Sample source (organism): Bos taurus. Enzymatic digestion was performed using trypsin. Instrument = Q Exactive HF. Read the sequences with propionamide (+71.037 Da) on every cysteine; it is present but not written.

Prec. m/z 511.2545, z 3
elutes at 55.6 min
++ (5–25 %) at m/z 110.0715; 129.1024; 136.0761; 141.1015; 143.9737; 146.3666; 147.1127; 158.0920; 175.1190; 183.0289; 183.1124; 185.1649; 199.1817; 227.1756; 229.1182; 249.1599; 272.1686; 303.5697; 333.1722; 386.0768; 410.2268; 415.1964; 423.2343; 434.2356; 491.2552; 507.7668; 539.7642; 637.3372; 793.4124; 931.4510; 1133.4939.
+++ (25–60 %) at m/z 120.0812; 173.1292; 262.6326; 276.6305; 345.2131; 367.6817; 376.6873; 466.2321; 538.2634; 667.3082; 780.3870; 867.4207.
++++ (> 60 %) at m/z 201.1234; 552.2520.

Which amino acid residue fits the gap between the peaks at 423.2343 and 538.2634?
Observed difference: 115.0291. Matching residue: aspartate (D). Residue mass: 115.0269.

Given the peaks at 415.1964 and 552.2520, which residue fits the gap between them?
Taking the difference yields 137.0556, in agreement with histidine (H), residue mass 137.0589.

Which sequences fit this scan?
REEHLSIEDFTR (firm, 99%)

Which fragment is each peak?
110.0715  imm H
120.0812  imm F
158.0920  y1-NH3
173.1292  int. LS-CO
175.1190  y1
183.1124  int. LS-H2O
201.1234  int. LS
276.6305  b4++
333.1722  b5++
367.6817  b6-H2O++
376.6873  b6++
415.1964  b3
423.2343  y3
538.2634  y4
552.2520  b4
667.3082  y5
780.3870  y6
867.4207  y7

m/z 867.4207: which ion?
m/z 867.4207 represents y7, namely the last 7 residues (SIEDFTR), charge 1+.

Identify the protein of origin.
Villin-1 (VIL1, Q3SZP7), residues 789 to 800.

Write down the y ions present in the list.
y1, y3, y4, y5, y6 and y7.